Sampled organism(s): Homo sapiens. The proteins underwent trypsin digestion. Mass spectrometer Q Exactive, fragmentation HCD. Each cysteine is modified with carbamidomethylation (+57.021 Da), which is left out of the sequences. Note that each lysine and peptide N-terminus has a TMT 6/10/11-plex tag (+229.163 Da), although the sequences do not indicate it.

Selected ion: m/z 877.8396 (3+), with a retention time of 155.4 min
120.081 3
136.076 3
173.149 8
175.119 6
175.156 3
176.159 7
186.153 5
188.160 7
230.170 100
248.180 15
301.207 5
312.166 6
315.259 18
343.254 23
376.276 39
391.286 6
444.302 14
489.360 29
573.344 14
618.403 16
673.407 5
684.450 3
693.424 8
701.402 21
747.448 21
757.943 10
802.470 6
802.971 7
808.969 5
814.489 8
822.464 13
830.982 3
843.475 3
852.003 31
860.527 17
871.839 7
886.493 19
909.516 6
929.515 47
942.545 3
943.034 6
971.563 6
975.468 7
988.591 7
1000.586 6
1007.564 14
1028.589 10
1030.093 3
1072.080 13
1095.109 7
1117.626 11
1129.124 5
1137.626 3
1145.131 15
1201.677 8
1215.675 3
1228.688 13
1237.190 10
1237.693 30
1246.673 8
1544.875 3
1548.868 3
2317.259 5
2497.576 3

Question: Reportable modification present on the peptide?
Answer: Negative.

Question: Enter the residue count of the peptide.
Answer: Its length is 16 residues.

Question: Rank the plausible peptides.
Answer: LTEQLDVKEEQIEELK
Conf.: confident
Lower-ranked matches: none in contention

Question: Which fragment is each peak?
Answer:
intact tag: 230.170
a1: 315.259
b1: 343.254
y1: 376.276
b2: 444.302
y2: 489.360
b3: 573.344
y3: 618.403
a4: 673.407
b8^2: 693.424
b4: 701.402
y4: 747.448
b9^2: 757.943
y9^2: 802.470
y9^2 iso1: 802.971
b5: 814.489
b10^2: 822.464
y10^2: 852.003
y5: 860.527
precursor-H2O^3: 871.839
b11^2: 886.493
y11^2: 909.516
b6: 929.515
b12^2: 943.034
y6-NH3: 971.563
y6: 988.591
a7: 1000.586
b13^2: 1007.564
b7: 1028.589
y13^2: 1030.093
b14^2: 1072.080
y7: 1117.626
y15^2: 1145.131
y8: 1246.673

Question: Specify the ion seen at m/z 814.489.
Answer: m/z 814.489 is identified as b5, representing the first 5 residues (LTEQL), charge 1+.

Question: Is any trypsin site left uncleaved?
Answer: 1, located after K8.

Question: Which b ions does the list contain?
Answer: b1, b2, b3, b4, b5, b6, b7, b8, b9, b10, b11, b12, b13 and b14.

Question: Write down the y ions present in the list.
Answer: y1, y2, y3, y4, y5, y6, y7, y8, y9, y10, y11, y13 and y15.